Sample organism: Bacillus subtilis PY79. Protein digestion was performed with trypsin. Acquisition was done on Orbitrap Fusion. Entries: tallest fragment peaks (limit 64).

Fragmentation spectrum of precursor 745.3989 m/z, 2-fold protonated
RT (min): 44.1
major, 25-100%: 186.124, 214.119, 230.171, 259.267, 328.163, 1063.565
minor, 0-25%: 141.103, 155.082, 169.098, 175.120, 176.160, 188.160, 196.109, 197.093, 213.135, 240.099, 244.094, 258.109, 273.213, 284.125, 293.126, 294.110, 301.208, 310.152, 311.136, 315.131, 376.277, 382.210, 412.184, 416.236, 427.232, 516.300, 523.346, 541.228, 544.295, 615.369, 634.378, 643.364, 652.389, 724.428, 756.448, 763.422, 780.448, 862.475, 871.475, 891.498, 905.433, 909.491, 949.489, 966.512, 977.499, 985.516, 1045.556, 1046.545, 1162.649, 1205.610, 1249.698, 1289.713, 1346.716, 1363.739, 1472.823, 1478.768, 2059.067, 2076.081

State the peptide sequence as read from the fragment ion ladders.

Precursor record: m/z 745.3989 | charge 2+ | neutral mass 1488.783 Da.

y ions in order from the C-terminus, measured from water plus a proton (19.018):
y1 376.277: +357.259 = K(+229.16)
y2 523.346: +147.069 = F
y3 652.389: +129.043 = E
y4 780.448: +128.059 = Q
y5 909.491: +129.043 = E
y6 966.512: +57.021 = G
y7 1063.565: +97.053 = P
Gap between the last y ion and the whole peptide (MH+): 426.23 = an open gap

The b-ion series, read from the N-terminus, with a start of 1.007 (one proton):
b2 214.119: +213.112 = perhaps G + R, or N + V (order unknown)
b3 328.163: +114.044 = N
b4 427.232: +99.069 = V

These singly charged ions give only part of the sequence: <gap 213.112>NVPGEQEFK[TMT6plex].

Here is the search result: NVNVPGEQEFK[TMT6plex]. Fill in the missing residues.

The gap of 213.112 is NV, calculated 213.111.
Calculated mass 1488.778 Da; observed 1488.783 Da.

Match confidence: near certain, 99%
Peaks accounted for: 155.082 internal PG, 186.124 a2, 196.109 b2-H2O, 197.093 b2-NH3, 214.119 b2, 230.171 cleaved tag, 240.099 internal EQ-H2O, 258.109 internal EQ, 284.125 internal PGE, 310.152 b3-H2O, 311.136 b3-NH3, 315.131 internal GEQ, 328.163 b3, 376.277 y1, 412.184 internal PGEQ, 427.232 b4, 523.346 y2, 541.228 internal PGEQE, 634.378 y3-H2O, 652.389 y3, 763.422 y4-NH3, 780.448 y4, 909.491 y5, 949.489 y6-NH3, 966.512 y6, 1045.556 y7-H2O, 1046.545 y7-NH3, 1063.565 y7